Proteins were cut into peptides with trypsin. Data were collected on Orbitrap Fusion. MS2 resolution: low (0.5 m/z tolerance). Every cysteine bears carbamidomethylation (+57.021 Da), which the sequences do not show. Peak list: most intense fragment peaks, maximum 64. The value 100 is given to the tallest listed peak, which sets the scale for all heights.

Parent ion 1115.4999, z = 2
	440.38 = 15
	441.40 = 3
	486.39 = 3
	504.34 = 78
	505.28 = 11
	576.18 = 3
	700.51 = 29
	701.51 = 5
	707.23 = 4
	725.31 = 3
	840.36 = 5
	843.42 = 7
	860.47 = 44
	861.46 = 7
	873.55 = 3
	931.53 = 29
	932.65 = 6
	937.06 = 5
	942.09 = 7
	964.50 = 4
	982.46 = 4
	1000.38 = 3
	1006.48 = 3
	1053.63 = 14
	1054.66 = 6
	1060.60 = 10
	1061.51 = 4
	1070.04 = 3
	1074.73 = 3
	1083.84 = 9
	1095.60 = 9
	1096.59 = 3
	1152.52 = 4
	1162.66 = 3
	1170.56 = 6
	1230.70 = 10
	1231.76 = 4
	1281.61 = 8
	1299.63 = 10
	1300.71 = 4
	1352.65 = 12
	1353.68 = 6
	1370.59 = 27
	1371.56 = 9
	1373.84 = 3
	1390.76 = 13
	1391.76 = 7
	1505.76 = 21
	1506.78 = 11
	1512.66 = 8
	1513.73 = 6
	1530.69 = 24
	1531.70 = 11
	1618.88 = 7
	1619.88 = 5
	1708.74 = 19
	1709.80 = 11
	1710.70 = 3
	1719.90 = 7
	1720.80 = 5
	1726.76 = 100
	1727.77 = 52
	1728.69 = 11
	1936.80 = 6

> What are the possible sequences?
  MSEYTLDCLGEACPVPLM[+15.9949]K, very strong

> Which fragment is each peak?
y4+ (504.34); y6+ (700.51); y7+ (860.47); y8+ (931.53); y9+ (1060.60); y11+ (1230.70); y12+ (1390.76); y13+ (1505.76); y14+ (1618.88); y15+ (1719.90); y16++ (942.09); y17++ (1006.48); b6+ (725.31); b7+ (840.36); b8+ (1000.38); b10+ (1170.56); b11+ (1299.63); b12+ (1370.59); b13+ (1530.69); b15+ (1726.76); b17+ (1936.80); y4-H2O+ (486.39); y7-NH3+ (843.42); y12-NH3+ (1373.84); b8-H2O+ (982.46); b9-H2O+ (1095.60); b10-H2O+ (1152.52); b11-H2O+ (1281.61); b12-H2O+ (1352.65); b13-H2O+ (1512.66); b15-H2O+ (1708.74); y4+ 13C (505.28); y6+ 13C (701.51); y7+ 13C (861.46); y8+ 13C (932.65); y9+ 13C (1061.51); b9-H2O+ 13C (1096.59); y11+ 13C (1231.76); b11+ 13C (1300.71); b12-H2O+ 13C (1353.68); b12+ 13C (1371.56); y12+ 13C (1391.76); y13+ 13C (1506.78); b13-H2O+ 13C (1513.73); b13+ 13C (1531.70); y14+ 13C (1619.88); b15-H2O+ 13C (1709.80); y15+ 13C (1720.80); b15+ 13C (1727.77)

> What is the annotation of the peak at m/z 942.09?
The ion y16++ gives the peak at m/z 942.09; it corresponds to the last 16 residues (YTLDCLGEACPVPLMK), charge 2+.

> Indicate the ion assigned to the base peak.
m/z 1726.76 represents b15+, namely the first 15 residues (MSEYTLDCLGEACPV), charge 1+.